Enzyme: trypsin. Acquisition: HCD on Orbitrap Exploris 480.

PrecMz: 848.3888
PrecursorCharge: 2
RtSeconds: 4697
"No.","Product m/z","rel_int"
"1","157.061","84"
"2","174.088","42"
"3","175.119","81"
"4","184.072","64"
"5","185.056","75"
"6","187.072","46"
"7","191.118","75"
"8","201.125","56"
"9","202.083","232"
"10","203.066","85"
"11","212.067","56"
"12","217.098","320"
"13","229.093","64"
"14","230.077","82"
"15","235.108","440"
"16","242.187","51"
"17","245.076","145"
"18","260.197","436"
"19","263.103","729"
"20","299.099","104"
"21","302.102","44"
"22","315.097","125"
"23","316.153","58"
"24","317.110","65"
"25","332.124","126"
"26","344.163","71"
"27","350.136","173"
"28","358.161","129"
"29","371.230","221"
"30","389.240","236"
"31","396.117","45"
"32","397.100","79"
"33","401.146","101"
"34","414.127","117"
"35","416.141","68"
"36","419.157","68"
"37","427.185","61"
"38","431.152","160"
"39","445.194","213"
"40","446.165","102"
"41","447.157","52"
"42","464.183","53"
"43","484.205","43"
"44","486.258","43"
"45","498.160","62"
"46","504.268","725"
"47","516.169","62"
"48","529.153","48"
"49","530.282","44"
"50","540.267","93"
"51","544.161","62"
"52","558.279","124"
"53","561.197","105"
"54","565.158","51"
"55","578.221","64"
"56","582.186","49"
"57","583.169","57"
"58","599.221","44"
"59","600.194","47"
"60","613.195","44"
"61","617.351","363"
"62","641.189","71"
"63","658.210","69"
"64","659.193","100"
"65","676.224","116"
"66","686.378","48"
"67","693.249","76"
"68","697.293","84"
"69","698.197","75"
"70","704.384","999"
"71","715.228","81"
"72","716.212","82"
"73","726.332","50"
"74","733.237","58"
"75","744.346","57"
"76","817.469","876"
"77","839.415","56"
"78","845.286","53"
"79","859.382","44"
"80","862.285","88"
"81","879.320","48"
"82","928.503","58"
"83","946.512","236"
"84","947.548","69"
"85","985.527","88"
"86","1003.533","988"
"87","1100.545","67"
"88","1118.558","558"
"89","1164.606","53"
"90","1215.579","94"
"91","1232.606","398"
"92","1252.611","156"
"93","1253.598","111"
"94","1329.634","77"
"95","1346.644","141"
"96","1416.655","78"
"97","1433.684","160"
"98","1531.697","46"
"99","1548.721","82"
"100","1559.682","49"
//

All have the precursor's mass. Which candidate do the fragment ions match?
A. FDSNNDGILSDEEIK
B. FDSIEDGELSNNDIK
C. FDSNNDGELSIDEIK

C. b and y ions matched to peaks: 14 for A, 6 for B and 18 for C.

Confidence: 99%
Peak identities:
* 260.197 = y2
* 389.240 = y3
* 504.268 = y4
* 617.351 = y5
* 704.384 = y6
* 817.469 = y7
* 946.512 = y8
* 1003.533 = y9
* 1118.558 = y10
* 1232.606 = y11
* 1346.644 = y12
* 1433.684 = y13
* 263.103 = b2
* 350.136 = b3
* 464.183 = b4
* 578.221 = b5
* 693.249 = b6
* 879.320 = b8
* 242.187 = y2-H2O
* 371.230 = y3-H2O
* 486.258 = y4-H2O
* 686.378 = y6-H2O
* 928.503 = y8-H2O
* 985.527 = y9-H2O
* 1100.545 = y10-H2O
* 1215.579 = y11-NH3
* 1416.655 = y13-NH3
* 332.124 = b3-H2O
* 446.165 = b4-H2O
* 561.197 = b5-NH3
* 676.224 = b6-NH3
* 862.285 = b8-NH3
* 235.108 = a2
* 174.088 = int SN-CO
* 184.072 = int SN-H2O
* 185.056 = int DS-H2O
* 187.072 = int GE
* 201.125 = int LS
* 202.083 = int SN
* 203.066 = int DS
* 229.093 = int NN
* 230.077 = int ND
* 245.076 = int DE
* 299.099 = int DSN-H2O
* 316.153 = int SID
* 317.110 = int DSN
* 358.161 = int IDE
* 401.146 = int NNDG
* 416.141 = int NDGE
* 431.152 = int DSNN
* 445.194 = int SIDE